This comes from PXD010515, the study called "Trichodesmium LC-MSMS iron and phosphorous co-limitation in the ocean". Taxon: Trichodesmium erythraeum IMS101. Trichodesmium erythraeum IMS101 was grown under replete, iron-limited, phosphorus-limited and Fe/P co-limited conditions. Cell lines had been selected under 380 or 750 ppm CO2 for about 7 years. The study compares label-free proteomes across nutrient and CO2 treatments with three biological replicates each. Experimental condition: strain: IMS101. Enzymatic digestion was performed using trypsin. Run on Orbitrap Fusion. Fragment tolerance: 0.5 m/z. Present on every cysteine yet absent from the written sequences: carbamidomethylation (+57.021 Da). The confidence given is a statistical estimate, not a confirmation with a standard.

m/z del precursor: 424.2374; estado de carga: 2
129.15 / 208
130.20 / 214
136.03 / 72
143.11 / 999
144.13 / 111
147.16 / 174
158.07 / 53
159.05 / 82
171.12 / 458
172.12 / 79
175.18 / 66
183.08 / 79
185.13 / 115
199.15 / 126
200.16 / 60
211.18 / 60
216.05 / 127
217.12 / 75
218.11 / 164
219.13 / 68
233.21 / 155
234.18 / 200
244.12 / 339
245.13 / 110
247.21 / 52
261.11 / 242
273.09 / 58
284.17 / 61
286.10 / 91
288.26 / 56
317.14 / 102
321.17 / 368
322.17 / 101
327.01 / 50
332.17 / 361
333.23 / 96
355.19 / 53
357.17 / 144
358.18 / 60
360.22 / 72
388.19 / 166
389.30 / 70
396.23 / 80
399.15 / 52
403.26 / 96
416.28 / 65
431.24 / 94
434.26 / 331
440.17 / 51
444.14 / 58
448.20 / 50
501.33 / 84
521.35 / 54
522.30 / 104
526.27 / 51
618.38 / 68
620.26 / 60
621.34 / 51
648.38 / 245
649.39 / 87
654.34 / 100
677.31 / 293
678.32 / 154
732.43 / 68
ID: GIGWLSSK
Confidence: 99%
Modifications: none
Chemical formula: C39H62N10O11
Theoretical neutral mass: 846.4600 Da
Precursor error: +0.3 ppm
Intensity explained: 40%
Bond coverage: 6 of 7
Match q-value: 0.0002
From protein: UDP-3-O-acylglucosamine N-acyltransferase (lpxD, Q10VF5)
Measured neutral mass: 846.460 Da
Residues whose order the peaks leave open: G1-I2
Explained peaks:
129.15 / 208 = y1-H2O+
130.20 / 214 = ?
136.03 / 72 = ?
143.11 / 999 = a2+
144.13 / 111 = ?
147.16 / 174 = y1+
158.07 / 53 = ?
159.05 / 82 = Imm-W
171.12 / 458 = b2+
172.12 / 79 = ?
175.18 / 66 = ?
183.08 / 79 = ?
185.13 / 115 = ?
199.15 / 126 = ?
200.16 / 60 = ?
211.18 / 60 = ?
216.05 / 127 = ?
217.12 / 75 = ?
218.11 / 164 = ?
219.13 / 68 = ?
233.21 / 155 = ?
234.18 / 200 = y2+
244.12 / 339 = ?
245.13 / 110 = ?
247.21 / 52 = ?
261.11 / 242 = ?
273.09 / 58 = ?
284.17 / 61 = ?
286.10 / 91 = ?
288.26 / 56 = ?
317.14 / 102 = ?
321.17 / 368 = y3+
322.17 / 101 = ?
327.01 / 50 = ?
332.17 / 361 = ?
333.23 / 96 = ?
355.19 / 53 = ?
357.17 / 144 = ?
358.18 / 60 = ?
360.22 / 72 = ?
388.19 / 166 = ?
389.30 / 70 = ?
396.23 / 80 = b4-H2O+
399.15 / 52 = ?
403.26 / 96 = ?
416.28 / 65 = y4-H2O+
431.24 / 94 = ?
434.26 / 331 = y4+
440.17 / 51 = ?
444.14 / 58 = ?
448.20 / 50 = ?
501.33 / 84 = ?
521.35 / 54 = ?
522.30 / 104 = ?
526.27 / 51 = ?
618.38 / 68 = ?
620.26 / 60 = y5+
621.34 / 51 = ?
648.38 / 245 = ?
649.39 / 87 = ?
654.34 / 100 = ?
677.31 / 293 = y6+
678.32 / 154 = y6+ isotope
732.43 / 68 = ?